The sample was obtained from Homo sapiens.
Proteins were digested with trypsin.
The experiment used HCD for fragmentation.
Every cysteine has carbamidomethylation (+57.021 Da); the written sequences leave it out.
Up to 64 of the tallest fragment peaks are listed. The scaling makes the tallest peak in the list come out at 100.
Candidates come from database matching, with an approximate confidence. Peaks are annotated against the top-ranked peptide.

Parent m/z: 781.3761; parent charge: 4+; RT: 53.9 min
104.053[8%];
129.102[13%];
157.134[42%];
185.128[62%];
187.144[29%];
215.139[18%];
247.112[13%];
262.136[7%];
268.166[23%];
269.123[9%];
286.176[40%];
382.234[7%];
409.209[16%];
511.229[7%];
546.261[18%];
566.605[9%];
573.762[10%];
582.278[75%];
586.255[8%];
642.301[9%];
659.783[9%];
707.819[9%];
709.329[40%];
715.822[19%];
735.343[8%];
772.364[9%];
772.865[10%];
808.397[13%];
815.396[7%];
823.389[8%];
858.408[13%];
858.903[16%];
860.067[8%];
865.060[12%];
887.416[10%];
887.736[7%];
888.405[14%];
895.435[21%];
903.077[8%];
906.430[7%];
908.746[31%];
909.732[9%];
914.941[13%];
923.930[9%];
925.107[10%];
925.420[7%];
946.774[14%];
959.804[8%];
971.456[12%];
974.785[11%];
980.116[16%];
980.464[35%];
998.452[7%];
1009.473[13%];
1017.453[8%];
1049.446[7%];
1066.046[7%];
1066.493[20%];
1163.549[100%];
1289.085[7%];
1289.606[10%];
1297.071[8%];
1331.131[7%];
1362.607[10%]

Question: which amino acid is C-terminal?
Lysine [K].

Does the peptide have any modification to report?
Yes. Mods: oxidation on M5.

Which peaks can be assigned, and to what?
imm(M) 104.053 | y1-H2O 129.102 | a2 157.134 | b2 185.128 | internal-TL-CO 187.144 | internal-TL 215.139 | y2 262.136 | b3-H2O 268.166 | internal-PGN 269.123 | b3 286.176 | y3 409.209 | internal-PHFE 511.229 | y4 546.261 | y10-NH3²⁺ 573.762 | y10²⁺ 582.278 | y5 709.329 | y25⁴⁺ 735.343 | b21³⁺ 772.364 | y6 808.397 | b15²⁺ 858.408 | b15²⁺+i 858.903 | y7 895.435 | b16-NH3²⁺ 906.430 | y23³⁺ 908.746 | b16²⁺ 914.941 | b17-H2O²⁺ 971.456 | y25³⁺ 980.116 | b17²⁺ 980.464 | y8 1009.473 | y9 1066.493 | y10 1163.549 | b23²⁺ 1289.085 | y23²⁺ 1362.607

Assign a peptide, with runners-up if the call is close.
LATLM(+15.99)STEEGRPHFELMPGNSVYHFDK [high, 98%]